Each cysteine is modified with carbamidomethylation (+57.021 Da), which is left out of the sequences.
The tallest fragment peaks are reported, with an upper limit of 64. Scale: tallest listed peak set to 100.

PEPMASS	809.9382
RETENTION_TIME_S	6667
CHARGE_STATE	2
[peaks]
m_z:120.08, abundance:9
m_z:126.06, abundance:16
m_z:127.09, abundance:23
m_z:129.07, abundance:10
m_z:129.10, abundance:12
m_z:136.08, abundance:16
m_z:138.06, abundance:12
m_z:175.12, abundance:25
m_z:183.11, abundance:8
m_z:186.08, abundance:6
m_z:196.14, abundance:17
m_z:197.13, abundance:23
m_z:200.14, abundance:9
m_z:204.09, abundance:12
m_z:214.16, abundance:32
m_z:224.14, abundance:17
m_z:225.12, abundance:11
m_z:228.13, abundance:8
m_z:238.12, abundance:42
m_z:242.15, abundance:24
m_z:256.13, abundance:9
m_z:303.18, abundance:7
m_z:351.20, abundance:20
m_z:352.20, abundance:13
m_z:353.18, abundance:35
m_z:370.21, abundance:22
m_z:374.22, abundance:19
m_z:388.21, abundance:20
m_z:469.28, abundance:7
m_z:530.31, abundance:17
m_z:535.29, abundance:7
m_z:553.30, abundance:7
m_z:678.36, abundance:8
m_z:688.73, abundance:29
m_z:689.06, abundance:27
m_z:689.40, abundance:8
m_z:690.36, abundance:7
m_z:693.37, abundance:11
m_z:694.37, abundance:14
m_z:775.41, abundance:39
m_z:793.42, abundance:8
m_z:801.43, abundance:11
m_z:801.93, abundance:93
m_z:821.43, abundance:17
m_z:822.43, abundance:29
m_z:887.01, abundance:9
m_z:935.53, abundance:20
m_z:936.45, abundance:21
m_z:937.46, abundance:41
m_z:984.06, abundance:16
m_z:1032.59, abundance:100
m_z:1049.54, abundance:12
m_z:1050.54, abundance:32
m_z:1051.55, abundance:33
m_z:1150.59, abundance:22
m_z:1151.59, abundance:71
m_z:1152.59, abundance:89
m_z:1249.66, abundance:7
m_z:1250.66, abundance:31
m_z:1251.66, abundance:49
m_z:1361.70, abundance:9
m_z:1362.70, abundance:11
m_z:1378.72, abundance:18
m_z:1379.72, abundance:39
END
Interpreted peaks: immonium Y 136.08 | y1 175.12 | a2 214.16 | b2-H2O 224.14 | b2-NH3 225.12 | int. GVA 228.13 | b2 242.15 | y2 303.18 | b3-H2O 352.20 | b3-NH3 353.18 | b3 370.21 | y3 374.22 | b4 469.28 | y5 530.31 | b5-NH3 553.30 | y6 693.37 | y7 821.43 | y8 936.45 | y9 1049.54 | y10 1150.59 | y11 1249.66
Best match: QLQVTLDQYGVAQR
Estimated confidence: almost certain, 99%
Not ruled out: none found
Modified residues: none | Formula: C70H115N21O23 | Monoisotopic mass: 1617.8475 Da | Mass error: +8.9 ppm | Residues the ladder does not order: Q1-L2, G10-V11

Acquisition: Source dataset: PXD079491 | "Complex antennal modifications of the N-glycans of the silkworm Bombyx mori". Derived from Bombyx mori. The enzyme used for digestion was trypsin. Peptides were fragmented with HCD and the spectra were recorded on Q Exactive HF.